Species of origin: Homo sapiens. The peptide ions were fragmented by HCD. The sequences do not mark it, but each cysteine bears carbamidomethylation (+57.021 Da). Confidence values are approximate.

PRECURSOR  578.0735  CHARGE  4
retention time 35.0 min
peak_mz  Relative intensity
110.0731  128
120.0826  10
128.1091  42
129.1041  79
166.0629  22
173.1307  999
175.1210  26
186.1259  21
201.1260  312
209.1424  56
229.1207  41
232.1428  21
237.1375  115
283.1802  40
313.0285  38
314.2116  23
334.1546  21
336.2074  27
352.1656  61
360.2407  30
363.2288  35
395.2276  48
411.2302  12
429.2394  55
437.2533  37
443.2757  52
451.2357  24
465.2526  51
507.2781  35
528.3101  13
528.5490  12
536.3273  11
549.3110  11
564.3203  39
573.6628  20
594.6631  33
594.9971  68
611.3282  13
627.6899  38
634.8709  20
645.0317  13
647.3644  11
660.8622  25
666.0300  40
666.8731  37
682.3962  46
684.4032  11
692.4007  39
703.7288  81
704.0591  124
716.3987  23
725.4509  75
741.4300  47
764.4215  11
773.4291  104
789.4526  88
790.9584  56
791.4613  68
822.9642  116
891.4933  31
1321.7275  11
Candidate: SILDVHVNVGGRSSVPGKM[+15.9949]KGR (99%)
PTMs: oxidation on M19 | Formula: C97H169N33O30S | Calculated monoisotopic mass: 2308.2434 Da | Protein: Tyrosine aminotransferase (TAT, P17735) | Residues: 16-37 | Neutral mass: 2308.265 Da | Order taken from the database: G10-V15, G17-K18
Peak annotations: {"175.1210": "y1", "232.1428": "y2", "360.2407": "y3", "507.2781": "y4", "692.4007": "y6", "789.4526": "y7", "395.2276": "y7++", "666.8731": "y13++", "716.3987": "y14++", "773.4291": "y15++", "822.9642": "y16++", "891.4933": "y17++", "594.6631": "y17+++", "627.6899": "y18+++", "666.0300": "y19+++", "703.7288": "y20+++", "741.4300": "y21+++", "201.1260": "b2", "314.2116": "b3", "429.2394": "b4", "528.3101": "b5", "443.2757": "y4-CH4SO", "725.4509": "y7-CH4SO", "363.2288": "y7-CH4SO++", "634.8709": "y13-CH4SO++", "684.4032": "y14-CH4SO++", "764.4215": "y15-H2O++", "790.9584": "y16-CH4SO++", "411.2302": "b4-H2O", "647.3644": "b6-H2O", "173.1307": "a2", "186.1259": "internal GK", "209.1424": "internal VH-CO", "229.1207": "internal LD", "237.1375": "internal VH", "283.1802": "internal PGK", "336.2074": "internal VHV", "352.1656": "internal DVH", "451.2357": "internal DVHV", "465.2526": "internal LDVH", "110.0731": "immonium H", "594.9971": "y17+++ isotope", "704.0591": "y20+++ isotope", "791.4613": "y16-CH4SO++ isotope"}